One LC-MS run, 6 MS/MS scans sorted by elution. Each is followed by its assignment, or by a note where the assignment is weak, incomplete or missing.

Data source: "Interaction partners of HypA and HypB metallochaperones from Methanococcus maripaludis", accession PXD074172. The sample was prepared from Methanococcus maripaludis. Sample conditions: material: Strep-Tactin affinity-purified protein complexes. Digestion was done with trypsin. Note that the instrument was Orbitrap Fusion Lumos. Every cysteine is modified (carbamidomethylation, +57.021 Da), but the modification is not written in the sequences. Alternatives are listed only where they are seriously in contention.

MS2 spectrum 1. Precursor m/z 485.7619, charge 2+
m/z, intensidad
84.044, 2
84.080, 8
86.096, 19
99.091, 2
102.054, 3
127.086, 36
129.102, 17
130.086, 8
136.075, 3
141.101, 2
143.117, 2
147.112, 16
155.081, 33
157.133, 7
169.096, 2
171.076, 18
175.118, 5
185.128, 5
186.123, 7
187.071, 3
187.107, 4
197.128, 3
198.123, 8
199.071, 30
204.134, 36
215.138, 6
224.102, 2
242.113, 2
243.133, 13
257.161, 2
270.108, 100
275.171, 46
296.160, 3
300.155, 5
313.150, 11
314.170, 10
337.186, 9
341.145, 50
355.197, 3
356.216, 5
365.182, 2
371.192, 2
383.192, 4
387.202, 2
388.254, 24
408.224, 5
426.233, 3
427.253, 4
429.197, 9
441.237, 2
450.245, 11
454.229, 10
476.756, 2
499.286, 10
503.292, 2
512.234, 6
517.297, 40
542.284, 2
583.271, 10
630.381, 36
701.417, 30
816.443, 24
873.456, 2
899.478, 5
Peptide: unknown

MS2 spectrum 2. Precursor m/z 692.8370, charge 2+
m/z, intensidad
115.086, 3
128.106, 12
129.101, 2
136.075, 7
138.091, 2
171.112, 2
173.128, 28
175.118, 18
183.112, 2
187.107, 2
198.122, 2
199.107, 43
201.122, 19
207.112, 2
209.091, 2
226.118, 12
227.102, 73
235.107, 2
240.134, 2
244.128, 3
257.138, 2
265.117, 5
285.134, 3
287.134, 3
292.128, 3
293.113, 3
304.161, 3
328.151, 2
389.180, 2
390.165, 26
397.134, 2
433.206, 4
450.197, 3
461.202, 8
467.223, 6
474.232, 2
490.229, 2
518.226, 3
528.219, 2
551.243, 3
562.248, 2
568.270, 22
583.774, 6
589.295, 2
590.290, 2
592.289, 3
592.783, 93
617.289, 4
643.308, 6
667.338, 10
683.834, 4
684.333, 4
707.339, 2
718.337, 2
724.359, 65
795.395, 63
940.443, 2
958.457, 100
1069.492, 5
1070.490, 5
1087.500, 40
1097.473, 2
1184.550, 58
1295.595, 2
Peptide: VTPQ[Deamidated]YAGVTYER
How sure: very high
Mods: deamidation on Q4 | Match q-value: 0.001 | Organism: Methanococcus maripaludis | Residues the ladder does not order: none
Peak labels:
Y immonium 136.075
int TP-CO 171.112
a(2) 173.128
y(1) 175.118
b(2)-H2O 183.112
int TP 199.107
b(2) 201.122
int YA-CO 207.112
int PQ[Deamidated] 227.102
int YA 235.107
int TY 265.117
y(2)-NH3 287.134
int YAG 292.128
int Q[Deamidated]Y 293.113
y(2) 304.161
int TPQ[Deamidated] 328.151
int PQ[Deamidated]Y 390.165
y(3)-NH3 450.197
int PQ[Deamidated]YA 461.202
y(3) 467.223
y(4)-NH3 551.243
y(4) 568.270
y(10)-H2O 2+ 583.774
y(10) 2+ 592.783
int PQ[Deamidated]YAGV 617.289
y(11) 2+ 643.308
y(5) 667.338
parent-H2O 2+ 683.834
parent-H2O 2+ M+1 684.333
y(6)-NH3 707.339
b(7) 718.337
y(6) 724.359
y(7) 795.395
y(8)-H2O 940.443
y(8) 958.457
y(9)-H2O 1069.492
y(9)-H2O M+1 1070.490
y(9) 1087.500
y(10) 1184.550

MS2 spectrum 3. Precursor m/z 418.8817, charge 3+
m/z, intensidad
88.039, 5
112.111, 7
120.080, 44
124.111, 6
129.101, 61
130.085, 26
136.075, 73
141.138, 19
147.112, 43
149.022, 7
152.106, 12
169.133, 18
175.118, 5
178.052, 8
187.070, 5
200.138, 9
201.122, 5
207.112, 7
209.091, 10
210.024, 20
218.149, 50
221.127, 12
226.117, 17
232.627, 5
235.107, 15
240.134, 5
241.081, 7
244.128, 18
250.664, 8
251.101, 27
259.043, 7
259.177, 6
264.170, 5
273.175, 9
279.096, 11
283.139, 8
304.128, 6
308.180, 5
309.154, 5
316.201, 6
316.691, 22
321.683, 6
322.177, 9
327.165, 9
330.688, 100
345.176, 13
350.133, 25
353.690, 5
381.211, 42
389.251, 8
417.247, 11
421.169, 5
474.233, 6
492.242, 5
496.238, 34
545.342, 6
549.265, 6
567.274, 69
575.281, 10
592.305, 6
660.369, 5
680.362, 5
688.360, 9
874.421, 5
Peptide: DKTFT[Dehydrated]IADYAK
How sure: moderate
Other contenders: D[Dehydrated]KTFTIADYAK [very low]; DKT[Dehydrated]FTIADYAK [very low]
Organism: Methanococcus maripaludis
Peak labels under the best match:
a(1) 88.039
F immonium 120.080
y(1)-H2O 129.101
y(1)-NH3 130.085
Y immonium 136.075
y(1) 147.112
int AD 187.070
y(2)-H2O 200.138
y(2)-NH3 201.122
int YA-CO 207.112
y(2) 218.149
b(2)-H2O 226.117
int YA 235.107
b(2) 244.128
int DY-CO 251.101
int DY 279.096
b(3)-H2O 327.165
b(3) 345.176
int ADY 350.133
y(3) 381.211
int ADYA 421.169
b(4)-H2O 474.233
b(4) 492.242
y(4) 496.238
y(5)-H2O 549.265
y(5) 567.274
b(5) 575.281
a(6) 660.369
y(6) 680.362
b(6) 688.360
b(8) 874.421

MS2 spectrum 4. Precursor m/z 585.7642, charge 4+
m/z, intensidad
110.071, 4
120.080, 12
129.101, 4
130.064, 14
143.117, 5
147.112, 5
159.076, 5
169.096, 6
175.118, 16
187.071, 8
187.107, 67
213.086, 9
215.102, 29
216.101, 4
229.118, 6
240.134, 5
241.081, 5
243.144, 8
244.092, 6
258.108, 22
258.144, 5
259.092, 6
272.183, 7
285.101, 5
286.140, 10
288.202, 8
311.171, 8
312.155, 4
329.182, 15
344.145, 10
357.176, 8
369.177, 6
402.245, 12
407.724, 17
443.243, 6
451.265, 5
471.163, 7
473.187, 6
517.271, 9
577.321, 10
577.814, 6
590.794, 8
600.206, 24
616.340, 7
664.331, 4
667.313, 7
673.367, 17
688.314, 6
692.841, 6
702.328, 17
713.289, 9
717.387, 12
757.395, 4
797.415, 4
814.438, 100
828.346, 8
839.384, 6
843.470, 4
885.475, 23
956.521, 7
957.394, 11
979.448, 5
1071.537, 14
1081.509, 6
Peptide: HM[Oxidation]ADEINEGFVEIHPE[Methyl]DAEK
How sure: low
Other contenders: HM[Oxidation]ADEINEGFVEIHPED[Methyl]AEK [very low]; HM[Oxidation]ADEINEGFVEIHPEDAE[Methyl]K [very low]
Organism: Methanococcus maripaludis
Peak labels under the best match:
H immonium 110.071
F immonium 120.080
y(1)-H2O 129.101
y(1) 147.112
y(2)-H2O 258.144
b(2) 285.101
y(3)-H2O 329.182
b(4) 471.163
y(10) 2+ 590.794
b(5) 600.206
y(11) 2+ 664.331
y(12) 2+ 692.841
y(6) 702.328
b(6) 713.289
y(7) 839.384
y(9) 1081.509

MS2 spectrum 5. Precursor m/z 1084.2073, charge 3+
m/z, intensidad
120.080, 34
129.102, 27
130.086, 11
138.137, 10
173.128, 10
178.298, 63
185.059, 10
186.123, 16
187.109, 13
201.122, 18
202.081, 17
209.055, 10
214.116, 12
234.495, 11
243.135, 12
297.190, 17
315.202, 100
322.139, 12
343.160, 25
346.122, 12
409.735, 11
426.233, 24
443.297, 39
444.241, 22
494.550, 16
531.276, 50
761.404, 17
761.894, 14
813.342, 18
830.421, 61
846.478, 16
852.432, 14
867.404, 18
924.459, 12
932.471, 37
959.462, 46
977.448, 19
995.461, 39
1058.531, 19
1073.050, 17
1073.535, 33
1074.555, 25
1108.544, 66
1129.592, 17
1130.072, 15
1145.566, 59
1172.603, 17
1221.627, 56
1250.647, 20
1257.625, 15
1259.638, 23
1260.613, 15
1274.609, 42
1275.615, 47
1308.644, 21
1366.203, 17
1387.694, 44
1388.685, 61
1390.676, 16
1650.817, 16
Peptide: KLSFSSSEEIISNVENVLESVEGE[Methyl]VSEPAK
How sure: high
Mods: methylation on E24 | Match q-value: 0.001 | Residues the ladder does not order: K1-S7, N13-E15, N16-V17, G23-V25, P28-K30
Peak labels:
F immonium 120.080
y(1)-H2O 129.102
y(1)-NH3 130.086
int SV 187.109
y(2)-NH3 201.122
int SN 202.081
y(4)-NH3 2+ 214.116
int EI 243.135
y(3)-H2O 297.190
y(3) 315.202
int SFS 322.139
int NVE 343.160
int SEE 346.122
y(4)-H2O 426.233
y(4) 444.241
y(5) 531.276
y(8) 830.421
b(17) 2+ 932.471
y(9) 959.462
b(9)-H2O 977.448
b(9) 995.461
y(10) 1058.531
b(10) 1108.544
y(11) 1145.566
b(11) 1221.627
y(23) 2+ 1257.625
y(12) 1274.609
y(12) M+1 1275.615
b(12) 1308.644
y(13) 1387.694
y(13) M+1 1388.685
b(15) 1650.817

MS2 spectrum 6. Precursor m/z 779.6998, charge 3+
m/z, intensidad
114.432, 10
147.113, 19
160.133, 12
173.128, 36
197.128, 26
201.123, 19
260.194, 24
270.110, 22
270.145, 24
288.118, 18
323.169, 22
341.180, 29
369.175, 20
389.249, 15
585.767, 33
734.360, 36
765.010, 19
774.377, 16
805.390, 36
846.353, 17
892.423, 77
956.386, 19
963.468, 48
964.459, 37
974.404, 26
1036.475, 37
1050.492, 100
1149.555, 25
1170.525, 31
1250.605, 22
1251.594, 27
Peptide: EGTVEDGSAQITVSASAE[Methyl]SDEIK
How sure: very low
Other contenders: EGTVEDGSAQITVSASAESDE[Methyl]IK [very low]; EGTVEDGSAQITVSASAESD[Methyl]EIK [very low]
Organism: Methanococcus maripaludis
Peak labels under the best match:
y(1) 147.113
int TV-CO 173.128
int TV 201.123
y(2) 260.194
b(3)-H2O 270.110
b(3) 288.118
b(4)-H2O 369.175
y(6) 734.360
y(7) 805.390
b(9) 846.353
y(8) 892.423
b(10)-H2O 956.386
y(9) 963.468
b(10) 974.404
y(10) 1050.492
y(11) 1149.555
b(12)-H2O 1170.525
y(12) 1250.605